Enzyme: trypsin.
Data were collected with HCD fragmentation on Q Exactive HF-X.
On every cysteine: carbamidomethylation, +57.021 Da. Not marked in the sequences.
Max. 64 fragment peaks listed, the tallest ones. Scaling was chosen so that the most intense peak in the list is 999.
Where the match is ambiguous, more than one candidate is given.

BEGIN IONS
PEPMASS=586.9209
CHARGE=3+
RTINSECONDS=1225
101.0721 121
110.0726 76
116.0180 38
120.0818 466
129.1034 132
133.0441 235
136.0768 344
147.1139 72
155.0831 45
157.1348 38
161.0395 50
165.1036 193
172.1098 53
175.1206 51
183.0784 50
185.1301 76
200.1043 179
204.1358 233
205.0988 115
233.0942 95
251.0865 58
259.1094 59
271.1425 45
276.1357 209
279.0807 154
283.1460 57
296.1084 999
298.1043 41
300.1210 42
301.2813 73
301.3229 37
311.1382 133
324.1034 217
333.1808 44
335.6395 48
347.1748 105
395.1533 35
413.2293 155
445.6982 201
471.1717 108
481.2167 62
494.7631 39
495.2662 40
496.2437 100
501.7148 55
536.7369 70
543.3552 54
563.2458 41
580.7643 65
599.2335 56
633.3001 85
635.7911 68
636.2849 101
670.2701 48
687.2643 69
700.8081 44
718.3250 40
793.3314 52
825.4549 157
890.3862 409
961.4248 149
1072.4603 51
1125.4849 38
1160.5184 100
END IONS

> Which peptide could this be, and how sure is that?
CYFQAQAPCHYEGK - firm, 99%

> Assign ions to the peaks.
a2: 296.1084
Imm-F: 120.0818
y7: 890.3862
Imm-Y: 136.0768
a1: 133.0441
y2: 204.1358
b2: 324.1034
FQ internal: 276.1357
y7^2: 445.6982
QA internal: 200.1043
y8: 961.4248
y1-H2O: 129.1034
Imm-Q: 101.0721
b3: 471.1717
FQA internal: 347.1748
y11-NH3^2: 636.2849
y10: 1160.5184
y4: 496.2437
y5: 633.3001
Imm-H: 110.0726
y1: 147.1139
y9-NH3^2: 536.7369
PCHYE internal: 687.2643
y11-H2O^2: 635.7911
y10^2: 580.7643
y8^2: 481.2167
b4: 599.2335
QA-CO internal: 172.1098
y6: 793.3314
y9-NH3: 1072.4603
b5: 670.2701
AQA internal: 271.1425
y3: 333.1808
y12^2: 718.3250
PCH internal: 395.1533

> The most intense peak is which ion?
m/z 296.1084 = a2; the first 2 residues (CY), charge 1+, minus CO.

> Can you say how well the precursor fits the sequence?
The calculated m/z comes out at 586.9169, for an error of +6.7 ppm.